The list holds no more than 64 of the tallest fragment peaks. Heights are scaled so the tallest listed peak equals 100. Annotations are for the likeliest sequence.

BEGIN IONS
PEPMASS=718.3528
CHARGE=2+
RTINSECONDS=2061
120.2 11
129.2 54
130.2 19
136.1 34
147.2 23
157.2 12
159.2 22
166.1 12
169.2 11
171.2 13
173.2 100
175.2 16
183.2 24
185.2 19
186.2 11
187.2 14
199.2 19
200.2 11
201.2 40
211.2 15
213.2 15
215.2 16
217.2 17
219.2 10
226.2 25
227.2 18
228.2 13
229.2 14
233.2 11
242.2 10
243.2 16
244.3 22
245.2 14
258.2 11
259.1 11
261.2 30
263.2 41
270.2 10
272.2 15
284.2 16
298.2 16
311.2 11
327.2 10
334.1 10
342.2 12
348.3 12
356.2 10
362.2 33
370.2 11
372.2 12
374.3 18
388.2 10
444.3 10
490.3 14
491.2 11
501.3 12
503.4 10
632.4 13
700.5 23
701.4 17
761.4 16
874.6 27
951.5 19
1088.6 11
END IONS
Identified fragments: 129.2 -> y1-H2O, 147.2 -> y1, 173.2 -> a2, 183.2 -> b2-H2O, 201.2 -> b2, 243.2 -> y2-H2O, 261.2 -> y2, 348.3 -> b3, 374.3 -> y3, 503.4 -> y4, 632.4 -> y5, 761.4 -> y6, 874.6 -> y7, 1088.6 -> y9
Candidate: TVM[Oxidation]DVLEEELNK
Assignment confidence: 99%
Modifications: oxidation on M3
Chemical formula: C60H102N14O24S
Monoisotopic mass: 1434.6912 Da
Cleavages seen: 9 of 11
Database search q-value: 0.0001
Precursor neutral mass: 1434.691 Da
Order not shown by the fragments: T1-V2, D4-V5

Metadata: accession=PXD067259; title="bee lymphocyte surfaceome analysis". Sampled organism(s): Apis mellifera. Conditions of this sample: material: hemocytes; extract: cell-surface tryptic shaving peptides. Digestion protease: trypsin. Spectra were recorded on Orbitrap Exploris 240 using HCD fragmentation. Fragments were measured at unit resolution, so match them within 0.5 m/z.